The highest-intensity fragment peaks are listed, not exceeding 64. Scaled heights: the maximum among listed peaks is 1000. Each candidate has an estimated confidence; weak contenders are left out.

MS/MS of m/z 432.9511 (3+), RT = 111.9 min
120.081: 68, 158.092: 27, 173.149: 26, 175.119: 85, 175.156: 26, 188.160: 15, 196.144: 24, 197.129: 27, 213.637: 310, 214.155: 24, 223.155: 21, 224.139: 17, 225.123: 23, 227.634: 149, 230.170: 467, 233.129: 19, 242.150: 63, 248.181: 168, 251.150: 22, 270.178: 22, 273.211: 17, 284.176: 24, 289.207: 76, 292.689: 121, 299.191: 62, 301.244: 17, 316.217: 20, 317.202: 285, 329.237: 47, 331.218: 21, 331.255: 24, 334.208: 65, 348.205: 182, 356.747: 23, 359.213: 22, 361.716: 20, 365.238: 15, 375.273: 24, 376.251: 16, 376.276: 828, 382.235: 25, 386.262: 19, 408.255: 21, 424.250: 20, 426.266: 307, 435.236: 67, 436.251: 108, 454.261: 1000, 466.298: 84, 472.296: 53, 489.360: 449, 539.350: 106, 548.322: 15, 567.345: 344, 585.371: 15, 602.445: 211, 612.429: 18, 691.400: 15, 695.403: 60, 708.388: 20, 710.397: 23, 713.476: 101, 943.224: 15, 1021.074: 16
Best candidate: [TMT6plex]-SHLQLIK[TMT6plex] (high)
Modified residues: a TMT 6/10/11-plex tag on the N-terminus and a TMT 6/10/11-plex tag on K7 | Elemental formula: C54[13C]8H107N13[15N]2O14 | Matched intensity: 73% | Bonds covered: 6 of 6 | Source protein: Dedicator of cytokinesis protein 10 (DOCK10, Q96BY6) | Residues: 1606-1612 | Stretches of unproven order: none
Annotated peaks: 376.276: y1; 489.360: y2; 602.445: y3; 317.202: b1; 454.261: b2; 227.634: b2(2+); 567.345: b3; 284.176: b3(2+); 695.403: b4; 348.205: b4(2+); 713.476: y4-NH3; 436.251: b2-H2O; 289.207: a1; 426.266: a2; 539.350: a3; 214.155: int. LQ-CO; 223.155: int. HL-CO; 242.150: int. LQ; 251.150: int. HL; 230.170: intact tag

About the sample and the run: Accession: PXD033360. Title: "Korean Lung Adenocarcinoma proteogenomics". Sample organism: Homo sapiens. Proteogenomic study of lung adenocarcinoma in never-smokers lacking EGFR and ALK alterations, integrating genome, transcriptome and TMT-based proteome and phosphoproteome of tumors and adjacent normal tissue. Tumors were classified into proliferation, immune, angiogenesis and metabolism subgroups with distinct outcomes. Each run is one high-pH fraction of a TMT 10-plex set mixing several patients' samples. Conditions of this sample: material: lung tissue; clinical group: never-smoker lung adenocarcinoma without EGFR or ALK alteration; extract: tryptic peptides, high-pH reversed-phase fraction, global proteome; fraction: 20. Digested with trypsin. Instrument and fragmentation method: Q Exactive, HCD.